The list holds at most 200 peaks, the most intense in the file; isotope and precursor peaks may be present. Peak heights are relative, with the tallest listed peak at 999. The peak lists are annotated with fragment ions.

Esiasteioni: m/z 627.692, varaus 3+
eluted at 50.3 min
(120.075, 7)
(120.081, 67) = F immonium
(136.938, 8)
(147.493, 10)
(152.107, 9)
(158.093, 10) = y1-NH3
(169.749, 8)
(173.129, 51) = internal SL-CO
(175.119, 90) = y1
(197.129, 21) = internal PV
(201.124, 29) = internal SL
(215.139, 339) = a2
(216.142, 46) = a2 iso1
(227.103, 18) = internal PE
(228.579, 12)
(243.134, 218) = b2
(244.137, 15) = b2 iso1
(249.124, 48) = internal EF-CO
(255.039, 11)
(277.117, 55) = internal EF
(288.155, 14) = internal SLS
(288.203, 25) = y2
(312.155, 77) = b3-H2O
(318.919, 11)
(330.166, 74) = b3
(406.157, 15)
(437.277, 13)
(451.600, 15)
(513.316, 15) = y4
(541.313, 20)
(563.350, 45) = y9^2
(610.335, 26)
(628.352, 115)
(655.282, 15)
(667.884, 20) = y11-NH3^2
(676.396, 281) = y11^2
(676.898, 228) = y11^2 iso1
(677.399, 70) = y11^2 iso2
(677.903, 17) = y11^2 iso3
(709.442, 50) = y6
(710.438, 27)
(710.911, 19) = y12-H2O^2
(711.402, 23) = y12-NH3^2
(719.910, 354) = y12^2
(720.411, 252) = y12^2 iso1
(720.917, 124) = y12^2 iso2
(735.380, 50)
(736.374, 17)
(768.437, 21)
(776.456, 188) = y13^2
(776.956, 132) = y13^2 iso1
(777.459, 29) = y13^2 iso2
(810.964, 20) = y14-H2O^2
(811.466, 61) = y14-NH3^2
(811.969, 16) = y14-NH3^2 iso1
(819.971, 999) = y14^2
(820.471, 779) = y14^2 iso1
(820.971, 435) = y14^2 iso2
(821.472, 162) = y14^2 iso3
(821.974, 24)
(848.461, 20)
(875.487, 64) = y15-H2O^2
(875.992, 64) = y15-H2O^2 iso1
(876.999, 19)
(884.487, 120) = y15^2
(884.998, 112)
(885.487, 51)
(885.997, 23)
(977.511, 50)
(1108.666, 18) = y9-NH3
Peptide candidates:
  LESLSPEFLRPVPQLR [firm]
PTMs: none
Chemical formula: C86H141N23O24
Share of listed intensity explained: 89%
Backbone bonds with an ion: 10 of 15
Observed mass: 1880.054 Da

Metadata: Origin (species): Homo sapiens. Precursor fragmentation: HCD.